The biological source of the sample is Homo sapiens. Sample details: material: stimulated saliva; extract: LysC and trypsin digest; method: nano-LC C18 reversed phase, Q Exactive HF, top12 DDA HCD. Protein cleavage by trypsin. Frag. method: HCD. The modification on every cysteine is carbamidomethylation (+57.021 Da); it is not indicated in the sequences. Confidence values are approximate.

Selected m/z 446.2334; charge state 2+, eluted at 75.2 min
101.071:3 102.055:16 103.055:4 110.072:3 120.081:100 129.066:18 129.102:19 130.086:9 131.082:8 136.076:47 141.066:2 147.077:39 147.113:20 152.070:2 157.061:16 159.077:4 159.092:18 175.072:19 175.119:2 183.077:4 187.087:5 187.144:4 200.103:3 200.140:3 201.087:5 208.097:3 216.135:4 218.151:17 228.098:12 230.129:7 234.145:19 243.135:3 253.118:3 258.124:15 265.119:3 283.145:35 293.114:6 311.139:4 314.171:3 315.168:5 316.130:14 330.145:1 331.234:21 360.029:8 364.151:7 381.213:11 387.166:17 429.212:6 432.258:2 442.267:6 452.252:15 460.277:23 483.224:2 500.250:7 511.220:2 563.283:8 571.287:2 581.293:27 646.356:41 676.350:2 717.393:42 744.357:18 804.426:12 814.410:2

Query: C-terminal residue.
K = lysine.

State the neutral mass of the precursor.
890.452 Da, the result of (m/z minus 1.00728) times 2.

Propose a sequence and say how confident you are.
SSAWQ(deam)LAK
ID confidence: 99%
Next best: none found

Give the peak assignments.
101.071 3 unassigned
102.055 16 unassigned
103.055 4 unassigned
110.072 3 unassigned
120.081 100 unassigned
129.066 18 unassigned
129.102 19 y1-H2O+
130.086 9 y1-NH3+
131.082 8 unassigned
136.076 47 unassigned
141.066 2 unassigned
147.077 39 a2+
147.113 20 y1+
152.070 2 unassigned
157.061 16 b2-H2O+
159.077 4 unassigned
159.092 18 imm. W
175.072 19 b2+
175.119 2 unassigned
183.077 4 unassigned
187.087 5 unassigned
187.144 4 unassigned
200.103 3 unassigned
200.140 3 y2-H2O+
201.087 5 unassigned
208.097 3 unassigned
216.135 4 unassigned
218.151 17 y2+
228.098 12 b3-H2O+
230.129 7 unassigned
234.145 19 unassigned
243.135 3 unassigned
253.118 3 unassigned
258.124 15 unassigned
265.119 3 unassigned
283.145 35 unassigned
293.114 6 unassigned
311.139 4 unassigned
314.171 3 internal Q(deam)LA
315.168 5 y5-NH3++
316.130 14 unassigned
330.145 1 unassigned
331.234 21 y3+
360.029 8 unassigned
364.151 7 unassigned
381.213 11 unassigned
387.166 17 internal AWQ(deam)
429.212 6 internal WQ(deam)L
432.258 2 unassigned
442.267 6 y4-H2O+
452.252 15 unassigned
460.277 23 y4+
483.224 2 unassigned
500.250 7 internal AWQ(deam)L
511.220 2 unassigned
563.283 8 unassigned
571.287 2 unassigned
581.293 27 unassigned
646.356 41 y5+
676.350 2 unassigned
717.393 42 y6+
744.357 18 unassigned
804.426 12 y7+
814.410 2 unassigned

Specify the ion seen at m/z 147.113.
m/z 147.113 is identified as y1+, representing the last residue (K), charge 1+.

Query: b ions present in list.
b2.